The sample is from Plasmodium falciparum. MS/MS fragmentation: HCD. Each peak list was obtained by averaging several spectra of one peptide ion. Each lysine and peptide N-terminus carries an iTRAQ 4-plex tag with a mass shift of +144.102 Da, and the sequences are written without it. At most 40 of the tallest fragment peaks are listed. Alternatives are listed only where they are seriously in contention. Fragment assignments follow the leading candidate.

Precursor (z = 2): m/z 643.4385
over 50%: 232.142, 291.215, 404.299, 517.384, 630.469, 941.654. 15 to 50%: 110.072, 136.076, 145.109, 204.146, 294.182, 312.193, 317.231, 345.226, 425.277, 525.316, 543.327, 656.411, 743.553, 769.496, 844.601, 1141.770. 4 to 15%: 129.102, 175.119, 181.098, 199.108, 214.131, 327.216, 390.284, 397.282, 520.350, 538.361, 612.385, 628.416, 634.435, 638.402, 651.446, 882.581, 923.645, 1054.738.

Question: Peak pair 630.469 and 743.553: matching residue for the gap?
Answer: Here the gap is 113.084, a match for leucine or isoleucine (L/I) with its residue mass of 113.084.

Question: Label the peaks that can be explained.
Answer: y(1) 291.22, y(2) 404.30, y(3) 517.38, y(4) 630.47, y(5) 743.55, y(6) 844.60, y(7) 941.65, y(8) 1054.74, b(1) 232.14, b(2) 345.23, b(4) 543.33, b(5) 656.41, b(6) 769.50, b(7) 882.58, y(7)-H2O 923.65, b(2)-H2O 327.22, b(4)-H2O 525.32, b(5)-H2O 638.40, a(1) 204.15, a(2) 317.23, a(5) 628.42, p-H2O(2+) 634.44, PT-H2O internal 181.10, PT internal 199.11, LPT-H2O internal 294.18, LPT internal 312.19, LPTI internal 425.28, PTIIL internal 538.36, PTIILL internal 651.45, cleaved tag 145.11

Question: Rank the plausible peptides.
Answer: SLPTIILLK - confident